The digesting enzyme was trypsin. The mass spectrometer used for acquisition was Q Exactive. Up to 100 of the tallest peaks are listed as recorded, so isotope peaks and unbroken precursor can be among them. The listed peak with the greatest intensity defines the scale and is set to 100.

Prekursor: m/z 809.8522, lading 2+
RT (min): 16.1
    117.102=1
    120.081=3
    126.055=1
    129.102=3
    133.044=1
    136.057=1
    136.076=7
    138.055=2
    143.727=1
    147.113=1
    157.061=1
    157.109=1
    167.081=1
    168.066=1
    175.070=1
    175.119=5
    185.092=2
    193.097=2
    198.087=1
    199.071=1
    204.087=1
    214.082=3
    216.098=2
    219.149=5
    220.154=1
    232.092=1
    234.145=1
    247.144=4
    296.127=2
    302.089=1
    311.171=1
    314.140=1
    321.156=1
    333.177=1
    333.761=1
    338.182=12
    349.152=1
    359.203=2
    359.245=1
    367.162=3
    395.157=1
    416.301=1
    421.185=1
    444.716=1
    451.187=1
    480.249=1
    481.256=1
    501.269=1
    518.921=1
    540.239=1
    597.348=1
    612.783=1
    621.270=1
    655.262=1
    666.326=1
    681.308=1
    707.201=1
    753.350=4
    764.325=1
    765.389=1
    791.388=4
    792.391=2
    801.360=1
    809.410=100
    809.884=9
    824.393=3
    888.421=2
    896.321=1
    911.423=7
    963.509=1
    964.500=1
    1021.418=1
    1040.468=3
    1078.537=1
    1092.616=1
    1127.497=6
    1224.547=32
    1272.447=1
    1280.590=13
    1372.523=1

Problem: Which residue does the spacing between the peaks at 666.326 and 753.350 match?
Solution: Observed difference: 87.024. Matching residue: serine (S). Residue mass: 87.032.

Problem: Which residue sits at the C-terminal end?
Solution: That is arginine (R).

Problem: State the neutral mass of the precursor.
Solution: M = (m/z − 1.00728) × 2 = 1617.690 Da.

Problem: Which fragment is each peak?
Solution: 175.119 [y1 +R], 359.203 [y3 +PS], 666.326 [y6 +SGY], 753.350 [y7 +S], 824.393 [y8 +A], 911.423 [y9 +S], 1040.468 [y10 +E], 1127.497 [y11 +S], 1224.547 [y12 +P], 612.783 [y12^2+], 175.070 [b2 +SS], 232.092 [b3 +G], 395.157 [b4 +Y], 157.109 [y1-18], 157.061 [b2-18], 214.082 [b3-18], 367.162 [a4], 167.081 [internal-PS-18], 185.092 [internal-PS], 136.076 [imm(Y)]

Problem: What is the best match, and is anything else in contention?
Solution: {"SSGYPSESASSGYPSR": "99%"}
Likely co-fragmented peptide: RALAANPGPDDSDYR/2 at m/z 809.38, with 338.182 [y2], 540.239 [y4], 597.348 [b6], 1021.418 [y9], 1280.590 [b13]